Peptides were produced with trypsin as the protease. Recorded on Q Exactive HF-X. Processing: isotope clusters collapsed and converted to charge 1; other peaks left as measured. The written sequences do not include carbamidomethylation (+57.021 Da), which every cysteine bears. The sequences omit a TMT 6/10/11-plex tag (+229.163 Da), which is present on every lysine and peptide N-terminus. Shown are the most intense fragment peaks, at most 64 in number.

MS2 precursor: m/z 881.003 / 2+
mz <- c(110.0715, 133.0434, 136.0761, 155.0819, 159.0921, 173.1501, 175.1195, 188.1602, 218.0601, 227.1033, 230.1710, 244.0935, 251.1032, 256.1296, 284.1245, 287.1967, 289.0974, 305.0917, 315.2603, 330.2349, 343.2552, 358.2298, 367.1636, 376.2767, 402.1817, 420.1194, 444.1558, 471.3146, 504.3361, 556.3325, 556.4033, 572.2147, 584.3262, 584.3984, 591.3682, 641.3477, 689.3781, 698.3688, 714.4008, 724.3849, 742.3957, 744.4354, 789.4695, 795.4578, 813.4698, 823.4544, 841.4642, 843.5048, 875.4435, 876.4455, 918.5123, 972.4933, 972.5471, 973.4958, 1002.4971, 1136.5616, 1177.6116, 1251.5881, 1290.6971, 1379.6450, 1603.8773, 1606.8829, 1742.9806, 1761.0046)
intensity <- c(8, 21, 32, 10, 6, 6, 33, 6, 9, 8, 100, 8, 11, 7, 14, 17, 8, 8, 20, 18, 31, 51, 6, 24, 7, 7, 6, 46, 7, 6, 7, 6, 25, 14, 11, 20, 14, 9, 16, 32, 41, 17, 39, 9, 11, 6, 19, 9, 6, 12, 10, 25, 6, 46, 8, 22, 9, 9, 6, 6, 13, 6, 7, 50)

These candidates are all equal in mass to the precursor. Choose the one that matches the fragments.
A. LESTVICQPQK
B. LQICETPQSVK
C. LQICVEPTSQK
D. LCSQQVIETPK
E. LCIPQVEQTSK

Option C.

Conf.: near certain
Fragment ions: y1 +K = 376.2767, y2 +Q = 504.3361, y3 +S = 591.3682, y5 +PT = 789.4695, y6 +E = 918.5123, y8 +CV = 1177.6116, y9 +I = 1290.6971, b1 +L = 343.2552, b2 +Q = 471.3146, b3 +I = 584.3984, b4 +C = 744.4354, b5 +V = 843.5048, b6 +E = 972.5471, a1 = 315.2603, a3 = 556.4033, precursor = 1761.0046, int. QIC = 402.1817, Imm-C(cam) = 133.0434, intact tag = 230.1710